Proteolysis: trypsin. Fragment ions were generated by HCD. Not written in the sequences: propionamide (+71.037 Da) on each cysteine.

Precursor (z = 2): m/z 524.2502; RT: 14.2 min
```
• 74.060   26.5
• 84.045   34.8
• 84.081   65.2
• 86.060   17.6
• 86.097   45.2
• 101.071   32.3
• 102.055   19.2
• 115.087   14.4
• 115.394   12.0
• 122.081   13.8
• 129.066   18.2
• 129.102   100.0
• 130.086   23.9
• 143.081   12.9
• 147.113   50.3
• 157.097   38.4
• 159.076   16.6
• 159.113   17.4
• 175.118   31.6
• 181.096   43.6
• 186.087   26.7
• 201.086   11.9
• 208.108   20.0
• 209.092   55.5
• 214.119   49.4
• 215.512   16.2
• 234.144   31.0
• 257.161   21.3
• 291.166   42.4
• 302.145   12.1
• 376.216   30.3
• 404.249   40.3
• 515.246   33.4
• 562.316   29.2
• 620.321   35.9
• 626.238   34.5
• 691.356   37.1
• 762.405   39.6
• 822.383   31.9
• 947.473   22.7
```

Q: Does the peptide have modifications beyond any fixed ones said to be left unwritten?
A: Nope.

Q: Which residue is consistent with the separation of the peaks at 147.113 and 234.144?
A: The gap is 87.031, which matches serine (S), residue mass 87.032.

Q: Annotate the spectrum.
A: 129.102 y1-H2O | 84.081 K-NH3 immonium | 209.092 b2-NH3 | 147.113 y1 | 86.097 L/I immonium | 291.166 y3 | 404.249 y4 | 620.321 y6 | 84.045 Q-NH3 immonium | 626.238 b6-H2O | 515.246 p-H2O++ | 101.071 a1 | 822.383 y8 | 234.144 y2 | 74.060 T immonium | 130.086 y1-NH3 | 208.108 b2-H2O

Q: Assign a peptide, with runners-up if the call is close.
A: QPSDTDLGSK
Reliability: 99%

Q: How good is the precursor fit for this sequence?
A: Against the calculated m/z of 524.2513, the error is -2.1 ppm.

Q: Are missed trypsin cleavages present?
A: No site was missed.